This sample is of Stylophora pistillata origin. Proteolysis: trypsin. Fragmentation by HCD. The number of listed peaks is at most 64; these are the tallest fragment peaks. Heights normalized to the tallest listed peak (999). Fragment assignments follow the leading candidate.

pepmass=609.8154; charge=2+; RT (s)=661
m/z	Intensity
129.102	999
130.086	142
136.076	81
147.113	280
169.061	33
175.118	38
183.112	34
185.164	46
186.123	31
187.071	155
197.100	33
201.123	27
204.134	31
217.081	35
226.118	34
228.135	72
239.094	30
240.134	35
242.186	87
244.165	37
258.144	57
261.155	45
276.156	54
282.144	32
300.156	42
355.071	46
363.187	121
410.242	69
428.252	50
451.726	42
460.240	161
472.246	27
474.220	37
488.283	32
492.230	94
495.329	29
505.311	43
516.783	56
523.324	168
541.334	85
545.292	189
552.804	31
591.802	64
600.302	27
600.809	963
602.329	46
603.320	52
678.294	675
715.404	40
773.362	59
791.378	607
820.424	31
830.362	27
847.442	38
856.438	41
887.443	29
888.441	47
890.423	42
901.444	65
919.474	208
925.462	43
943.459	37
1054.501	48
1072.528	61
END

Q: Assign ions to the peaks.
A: 147.113 y1 +K | 276.156 y2 +E | 363.187 y3 +S | 492.230 y4 +E | 678.294 y6 +GE | 791.378 y7 +I | 919.474 y8 +K | 460.240 y8^2 | 516.783 y9^2 +L | 545.292 y10^2 +G | 187.071 b2 +EG | 300.156 b3 +L | 428.252 b4 +K | 541.334 b5 +I | 856.438 b8 +GEE | 129.102 y1-H2O | 130.086 y1-NH3 | 258.144 y2-H2O | 474.220 y4-H2O | 773.362 y7-H2O | 451.726 y8-NH3^2 | 169.061 b2-H2O | 282.144 b3-H2O | 410.242 b4-H2O | 523.324 b5-H2O | 925.462 b9-H2O | 1054.501 b10-H2O | 600.809 precursor-H2O^2 | 217.081 int ES | 242.186 int LK

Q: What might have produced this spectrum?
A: EGLKIGEESEK (confident)

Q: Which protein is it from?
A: Endoplasmin (Hsp90b1, A0A2B4RPD3), residues 622 to 632.

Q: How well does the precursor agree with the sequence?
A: Theory gives m/z 609.8142; the error is then +1.9 ppm.

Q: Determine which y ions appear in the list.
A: y1, y2, y3, y4, y6, y7, y8, y9 and y10.